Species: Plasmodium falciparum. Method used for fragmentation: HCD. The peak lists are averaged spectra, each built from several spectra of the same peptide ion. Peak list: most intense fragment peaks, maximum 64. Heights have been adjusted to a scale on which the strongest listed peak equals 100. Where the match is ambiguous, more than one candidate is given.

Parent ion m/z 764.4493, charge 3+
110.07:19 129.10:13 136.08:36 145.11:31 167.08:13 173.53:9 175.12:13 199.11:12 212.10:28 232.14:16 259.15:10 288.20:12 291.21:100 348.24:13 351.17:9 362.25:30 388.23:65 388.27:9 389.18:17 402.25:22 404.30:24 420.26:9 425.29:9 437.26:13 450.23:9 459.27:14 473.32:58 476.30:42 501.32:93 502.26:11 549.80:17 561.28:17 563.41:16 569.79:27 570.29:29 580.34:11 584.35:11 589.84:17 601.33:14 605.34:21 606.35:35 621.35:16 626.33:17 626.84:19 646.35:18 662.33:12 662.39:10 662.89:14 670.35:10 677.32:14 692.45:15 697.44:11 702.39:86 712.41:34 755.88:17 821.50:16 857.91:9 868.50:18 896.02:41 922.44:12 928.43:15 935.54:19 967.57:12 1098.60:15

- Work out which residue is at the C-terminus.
  Lysine, written K.

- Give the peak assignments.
  imm(Y) (136.08), tag ion (145.11), internal-PN (212.10), b1 (232.14), y1 (291.21), b3 (388.23), y4-H2O 2+ (402.25), y5-H2O 2+ (459.27), a4 (473.32), b4 (501.32), y6 2+ (549.80), y2 (563.41), internal-PNVGVI (580.34), y7 2+ (606.35), y8 2+ (662.89), y3 (692.45), b6 (712.41), y4 (821.50), b8 (868.50), y13 2+ (896.02), y5 (935.54), b9 (967.57), y6 (1098.60)

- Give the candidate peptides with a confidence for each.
  [iTRAQ4plex]-SVGIPNVGVIIYNEEK[iTRAQ4plex]K[iTRAQ4plex], 99%

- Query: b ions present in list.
  b1, b3, b4, b6, b8 and b9.

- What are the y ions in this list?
  y1, y2, y3, y4, y5, y6, y7, y8 and y13.

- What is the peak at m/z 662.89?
  The annotation at m/z 662.89 is y8 2+, which stands for the last 8 residues (IIYNEEKK), charge 2+.